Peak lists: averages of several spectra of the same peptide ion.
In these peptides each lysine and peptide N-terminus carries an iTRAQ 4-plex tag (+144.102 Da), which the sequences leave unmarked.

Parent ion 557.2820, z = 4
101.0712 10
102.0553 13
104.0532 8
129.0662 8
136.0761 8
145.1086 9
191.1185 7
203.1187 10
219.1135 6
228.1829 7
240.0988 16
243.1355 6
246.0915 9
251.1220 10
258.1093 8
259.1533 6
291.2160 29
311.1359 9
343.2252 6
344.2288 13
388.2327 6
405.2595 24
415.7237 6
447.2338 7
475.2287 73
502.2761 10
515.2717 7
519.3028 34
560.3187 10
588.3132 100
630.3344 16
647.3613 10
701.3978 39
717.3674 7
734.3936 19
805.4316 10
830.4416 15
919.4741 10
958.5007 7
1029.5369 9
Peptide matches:
  NSEIIEQAFMNASQNNK (near certain, 99%)
PTMs: only the fixed ones; Chemical formula: C88[13C]6H152N26[15N]2O32S; Matched intensity: 86%; Bond coverage: 14 of 16; Stretches of unproven order: S2-E3, F9-M10
Ions assigned: [(101.0712, "Imm-Q"), (102.0553, "Imm-E"), (104.0532, "Imm-M"), (145.1086, "tag ion"), (191.1185, "internal AF-28"), (219.1135, "internal AF"), (240.0988, "internal EQ-18"), (243.1355, "internal EI"), (246.0915, "internal MN"), (258.1093, "internal EQ"), (259.1533, "b1"), (291.2160, "y1"), (388.2327, "y2-17"), (405.2595, "y2"), (447.2338, "a3"), (475.2287, "b3"), (502.2761, "y3-17"), (519.3028, "y3"), (560.3187, "a4"), (588.3132, "b4"), (630.3344, "y4-17"), (647.3613, "y4"), (701.3978, "b5"), (717.3674, "y5-17"), (734.3936, "y5"), (805.4316, "y6"), (830.4416, "b6"), (919.4741, "y7"), (958.5007, "b7"), (1029.5369, "b8")]

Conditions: Species of origin: Plasmodium falciparum. The peptide ions were fragmented by HCD.